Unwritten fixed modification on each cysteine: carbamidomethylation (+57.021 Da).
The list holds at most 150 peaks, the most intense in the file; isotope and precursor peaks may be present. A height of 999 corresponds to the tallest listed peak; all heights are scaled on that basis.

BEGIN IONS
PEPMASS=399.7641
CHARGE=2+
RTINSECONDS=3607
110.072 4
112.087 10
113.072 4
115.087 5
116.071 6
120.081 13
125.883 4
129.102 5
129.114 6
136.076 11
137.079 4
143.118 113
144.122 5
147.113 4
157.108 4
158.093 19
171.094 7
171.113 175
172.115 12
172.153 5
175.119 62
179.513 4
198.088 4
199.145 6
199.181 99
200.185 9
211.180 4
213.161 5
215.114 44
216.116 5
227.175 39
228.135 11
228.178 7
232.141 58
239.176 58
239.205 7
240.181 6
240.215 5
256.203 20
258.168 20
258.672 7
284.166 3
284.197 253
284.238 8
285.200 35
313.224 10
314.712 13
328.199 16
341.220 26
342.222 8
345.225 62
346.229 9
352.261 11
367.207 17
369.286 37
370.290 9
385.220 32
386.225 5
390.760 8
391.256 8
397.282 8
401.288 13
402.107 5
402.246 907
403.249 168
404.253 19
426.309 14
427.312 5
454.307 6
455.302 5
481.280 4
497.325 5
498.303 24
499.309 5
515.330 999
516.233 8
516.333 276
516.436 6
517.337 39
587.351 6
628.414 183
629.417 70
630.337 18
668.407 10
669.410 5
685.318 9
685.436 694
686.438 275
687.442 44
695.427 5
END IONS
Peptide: LGILGLGR
Reliability: 0.50
Alternative assignments: LGIIGLGR - 0.50
Leucine and isoleucine cannot be told apart here.
Neutral mass: 797.514 Da
Peak assignments (top candidate): y5 = 515.330 | y4 = 402.246 | y7 = 685.436 | y5+i = 516.333 | y7+i = 686.438 | b3 = 284.197 | y6 = 628.414 | b2 = 171.113 | y4+i = 403.249 | a2 = 143.118 | IL-CO internal = 199.181 | y6+i = 629.417 | y1 = 175.119 | y3 = 345.225 | y2 = 232.141 | y2-NH3 = 215.114 | y7+2i = 687.442 | IL internal = 227.175 | y5+2i = 517.337 | a4 = 369.286 | b3+i = 285.200 | y4-NH3 = 385.220 | GILG internal = 341.220 | y5-NH3 = 498.303 | a3 = 256.203 | y5^2 = 258.168 | y1-NH3 = 158.093 | y4+2i = 404.253 | y3-NH3 = 328.199 | a5 = 426.309 | y6^2 = 314.712 | b2+i = 172.115 | GLG internal = 228.135 | y7-NH3 = 668.407 | imm. R-NH3 = 112.087 | a4+i = 370.290 | y3+i = 346.229 | IL-CO internal+i = 200.185 | b4 = 397.282 | precursor-H2O^2 = 390.760 | GILG internal+i = 342.222 | IL internal+i = 228.178 | y5^2+i = 258.672 | imm. R = 129.114 | b5 = 454.307 | y2-NH3+i = 216.116 | a2+i = 144.122 | y4-NH3+i = 386.225 | a5+i = 427.312 | y7-NH3+i = 669.410 | y5-NH3+i = 499.309 | y1-H2O = 157.108

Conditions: The biological source of the sample is Mus musculus. Recorded for this sample: material: primary myoblasts; genotype: floxed control (Tnf flox); time: 2 days differentiation; extract: cytoplasmic protein fraction. The peptides result from digestion with trypsin. Instrument: Orbitrap Exploris 480 (fragmentation by HCD).